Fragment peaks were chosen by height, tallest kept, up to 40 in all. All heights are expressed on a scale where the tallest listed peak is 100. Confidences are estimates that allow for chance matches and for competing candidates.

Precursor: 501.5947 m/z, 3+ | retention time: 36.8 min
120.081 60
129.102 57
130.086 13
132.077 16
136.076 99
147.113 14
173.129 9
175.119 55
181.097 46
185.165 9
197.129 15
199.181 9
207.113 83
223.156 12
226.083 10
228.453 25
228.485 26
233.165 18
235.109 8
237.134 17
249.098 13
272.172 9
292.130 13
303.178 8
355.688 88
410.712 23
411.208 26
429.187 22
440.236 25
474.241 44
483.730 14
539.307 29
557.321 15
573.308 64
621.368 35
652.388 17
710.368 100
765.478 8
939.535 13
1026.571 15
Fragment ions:
mz,ion
120.081,F immonium
175.119,y1
207.113,a2
235.109,b2
303.178,y2
440.236,y3
539.307,y4
652.388,y5
765.478,y6
939.535,y8
1026.571,y9
Candidate: SFNQSSSLIVHQR
Confidence in the match: 0.99
PTMs: none
Calculated monoisotopic mass: 1501.7637 Da
Share of listed intensity explained: 27%
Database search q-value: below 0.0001
Protein: Zinc finger and SCAN domain-containing protein 32 (ZSCAN32, Q9NX65)
Position in protein: 585-597
Residues whose order the peaks leave open: S1-F2, N3-Q4

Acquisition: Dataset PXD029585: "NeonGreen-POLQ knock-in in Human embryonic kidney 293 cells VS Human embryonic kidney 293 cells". Sample: Homo sapiens. Nuclear extracts (5 mg) immunoprecipitated with mNeonGreen-Trap magnetic agarose beads, on-bead trypsin/LysC digestion, C18 StageTip desalting; label-free nanoLC-MS/MS on Orbitrap Exploris 480. Conditions of this sample: strain: HEK-293T; material: nuclear extract; extract: mNeonGreen-Trap immunoprecipitation. Digestion enzyme: trypsin. Fragmentation by HCD; spectra measured on Orbitrap Exploris 480.